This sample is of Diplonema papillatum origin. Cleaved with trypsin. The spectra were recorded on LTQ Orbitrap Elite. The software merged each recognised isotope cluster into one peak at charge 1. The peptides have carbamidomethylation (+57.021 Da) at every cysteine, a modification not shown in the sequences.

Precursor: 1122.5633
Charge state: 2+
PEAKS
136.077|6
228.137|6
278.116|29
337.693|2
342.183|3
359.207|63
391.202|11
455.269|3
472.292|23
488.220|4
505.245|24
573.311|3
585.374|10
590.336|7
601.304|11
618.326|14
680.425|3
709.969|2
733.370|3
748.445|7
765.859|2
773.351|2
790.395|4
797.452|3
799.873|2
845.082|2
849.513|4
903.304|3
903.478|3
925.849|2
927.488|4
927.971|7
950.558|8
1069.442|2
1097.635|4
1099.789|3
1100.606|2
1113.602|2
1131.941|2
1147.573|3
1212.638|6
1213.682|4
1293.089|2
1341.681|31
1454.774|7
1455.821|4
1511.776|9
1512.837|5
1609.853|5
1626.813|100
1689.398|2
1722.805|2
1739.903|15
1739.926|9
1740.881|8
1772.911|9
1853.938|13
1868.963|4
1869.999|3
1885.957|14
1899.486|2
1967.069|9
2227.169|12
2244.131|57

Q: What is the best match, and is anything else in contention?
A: YNINLN(deam)GIEDFTTYLLPSR (near certain, 99%)

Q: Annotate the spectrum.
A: Imm-Y 136.08 | int. NI 228.14 | b2 278.12 | y3-NH3 342.18 | y3 359.21 | b3 391.20 | y4-NH3 455.27 | y4 472.29 | b4-NH3 488.22 | b4 505.25 | y5 585.37 | a5 590.34 | b5-NH3 601.30 | b5 618.33 | y6 748.45 | b7-NH3 773.35 | b8 903.48 | y16(2+) 927.49 | y10 1212.64 | y11 1341.68 | y12 1454.77 | y13 1511.78 | y14 1626.81 | y15 1739.90 | y16 1853.94 | b16 1885.96 | precursor 2244.13

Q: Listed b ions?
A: b2, b3, b4, b5, b8 and b16.

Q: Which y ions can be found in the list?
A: y3, y4, y5, y6, y10, y11, y12, y13, y14, y15 and y16.